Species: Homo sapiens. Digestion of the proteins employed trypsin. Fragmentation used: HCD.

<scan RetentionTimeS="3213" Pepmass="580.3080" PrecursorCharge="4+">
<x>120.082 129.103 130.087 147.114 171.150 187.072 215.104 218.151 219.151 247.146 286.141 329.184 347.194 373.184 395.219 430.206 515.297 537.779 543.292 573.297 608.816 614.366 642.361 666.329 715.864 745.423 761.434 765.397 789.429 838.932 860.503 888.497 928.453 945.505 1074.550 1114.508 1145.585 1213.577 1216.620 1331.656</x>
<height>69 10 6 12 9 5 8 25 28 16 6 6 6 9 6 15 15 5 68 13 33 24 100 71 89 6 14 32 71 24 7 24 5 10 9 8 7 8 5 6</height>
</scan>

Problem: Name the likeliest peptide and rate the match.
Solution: RTDGLVFVVDAAEAERLEEAK
Conf.: 0.99

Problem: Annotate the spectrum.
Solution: 120.082 [Imm-F] | 129.103 [y1-18] | 130.087 [y1-17] | 147.114 [y1] | 187.072 [DA internal] | 215.104 [VD internal] | 218.151 [y2] | 219.151 [VF-28 internal] | 247.146 [VF internal] | 286.141 [DGL internal] | 329.184 [y3-18] | 347.194 [y3] | 373.184 [b3] | 395.219 [b7^2] | 430.206 [b4] | 515.297 [a5] | 537.779 [y9^2] | 543.292 [b5] | 573.297 [y10^2] | 608.816 [y11^2] | 614.366 [a6] | 642.361 [b6] | 666.329 [y12^2] | 715.864 [y13^2] | 745.423 [y6] | 761.434 [a7] | 765.397 [y14^2] | 789.429 [b7] | 838.932 [y15^2] | 860.503 [a8] | 888.497 [b8] | 945.505 [y8] | 1074.550 [y9] | 1145.585 [y10] | 1216.620 [y11] | 1331.656 [y12]

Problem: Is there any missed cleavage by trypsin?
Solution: 2, on the C-terminal side of R1 and R16.

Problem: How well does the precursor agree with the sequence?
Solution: That is an error of +5.0 ppm, since the calculated m/z is 580.3051.

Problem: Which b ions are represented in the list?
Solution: b3, b4, b5, b6, b7 and b8.

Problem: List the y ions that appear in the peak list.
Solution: y1, y2, y3, y6, y8, y9, y10, y11, y12, y13, y14 and y15.